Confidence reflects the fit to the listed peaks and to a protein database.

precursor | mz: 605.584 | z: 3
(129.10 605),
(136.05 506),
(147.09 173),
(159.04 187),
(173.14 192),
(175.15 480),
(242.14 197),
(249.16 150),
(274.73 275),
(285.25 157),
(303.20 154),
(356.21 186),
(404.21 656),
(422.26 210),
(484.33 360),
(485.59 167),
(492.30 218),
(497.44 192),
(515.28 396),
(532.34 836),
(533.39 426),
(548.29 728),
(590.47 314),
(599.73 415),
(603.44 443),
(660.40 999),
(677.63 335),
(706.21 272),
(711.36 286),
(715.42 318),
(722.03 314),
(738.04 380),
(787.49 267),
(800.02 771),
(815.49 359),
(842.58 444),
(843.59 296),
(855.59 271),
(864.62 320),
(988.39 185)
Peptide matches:
1. D[-18.0106]CGM[+15.9949]GFREGTCGAQTQR (70%)
2. DCGM[+15.9949]GFRE[-18.0106]GTCGAQTQR (5%)
3. DCGM[+15.9949]GFREGT[-18.0106]CGAQTQR (5%)
Positional isomers that this scan does not fully resolve.
From protein: Midkine (Mdk, P12025)
Species: Mus musculus
Fragment matches under the best match:
173.14,a2
175.15,y1
285.25,y2-H2O
303.20,y2
404.21,y3
532.34,y4
599.73,p-H2O^3
603.44,y5
660.40,y6
677.63,y12^2
706.21,y13^2 or b14^2

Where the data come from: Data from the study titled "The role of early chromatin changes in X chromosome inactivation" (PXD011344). The sample was prepared from Mus musculus. Nuclear extracts, anti-FLAG M2 magnetic bead IP, on-bead trypsin/LysC digestion, C18 StageTip desalting; nano-LC on 50 cm C18 column, 100 min gradient, Orbitrap Fusion with HCD fragmentation and ion trap MS2; label-free quantification. Sample details: strain: TX1072 female embryonic stem cell line or derived clone; material: embryonic stem cell nuclear extract; extract: anti-FLAG immunoprecipitation, on-bead digest. Protease used: trypsin. The measurements used Orbitrap Fusion as the mass spectrometer and HCD for fragmentation. Fragments were measured at unit resolution, so match them within 0.5 m/z.